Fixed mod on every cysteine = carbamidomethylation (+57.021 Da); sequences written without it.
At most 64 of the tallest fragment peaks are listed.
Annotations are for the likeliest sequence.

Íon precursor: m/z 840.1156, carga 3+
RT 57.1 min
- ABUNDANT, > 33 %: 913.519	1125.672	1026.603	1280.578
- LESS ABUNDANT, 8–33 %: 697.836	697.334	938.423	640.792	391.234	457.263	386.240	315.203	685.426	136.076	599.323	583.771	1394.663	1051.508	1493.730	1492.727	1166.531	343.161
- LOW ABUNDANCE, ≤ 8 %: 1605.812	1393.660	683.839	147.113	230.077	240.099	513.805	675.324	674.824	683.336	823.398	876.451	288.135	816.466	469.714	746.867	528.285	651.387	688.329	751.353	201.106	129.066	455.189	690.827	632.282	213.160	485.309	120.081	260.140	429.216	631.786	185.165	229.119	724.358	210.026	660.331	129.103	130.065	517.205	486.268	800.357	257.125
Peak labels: 147.113 (y1 +K); 315.203 (y3 +PA); 386.240 (y4 +A); 485.309 (y5 +V); 685.426 (y7 +SL); 816.466 (y8 +M); 913.519 (y9 +P); 457.263 (y9 2+); 1026.603 (y10 +I); 513.805 (y10 2+); 1125.672 (y11 +V); 486.268 (b4); 660.331 (b6 +SS); 823.398 (b7 +Y); 938.423 (b8 +D); 469.714 (b8 2+); 1051.508 (b9 +I); 1166.531 (b10 +D); 583.771 (b10 2+); 1280.578 (b11 +N); 640.792 (b11 2+); 1393.660 (b12 +I); 697.334 (b12 2+); 1492.727 (b13 +V); 746.867 (b13 2+); 1605.812 (b14 +I); 129.103 (y1-H2O); 631.786 (b11-H2O 2+); 632.282 (b11-NH3 2+); 688.329 (b12-H2O 2+); 185.165 (int(IV-CO)); 213.160 (int(IV)); 229.119 (int(DI)); 230.077 (int(DN)); 343.161 (int(IDN)); 429.216 (int(IPMS)); 528.285 (int(PMSLV)); 599.323 (int(PMSLVA)); 136.076 (immonium Y); 697.836 (b12 2+ iso1); 1394.663 (b12 iso1); 1493.730 (b13 iso1)
ID: LRSESSYDIDNIVIPMSLVAPAK
Estimated confidence: 99%
Close rivals: none
Mods: none | Calculated monoisotopic mass: 2517.3149 Da | Explained intensity: 83% | Bonds covered: 16 of 22 | Protein match: KAT8 regulatory NSL complex subunit 1-like protein (KANSL1L, A0AUZ9) | Taxon: Homo sapiens

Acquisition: Organism: Homo sapiens. Sample details: strain: U2OS; material: cells; method: Q Exactive HF; fraction: F5. Protease: trypsin. The technique used to fragment the peptides was HCD.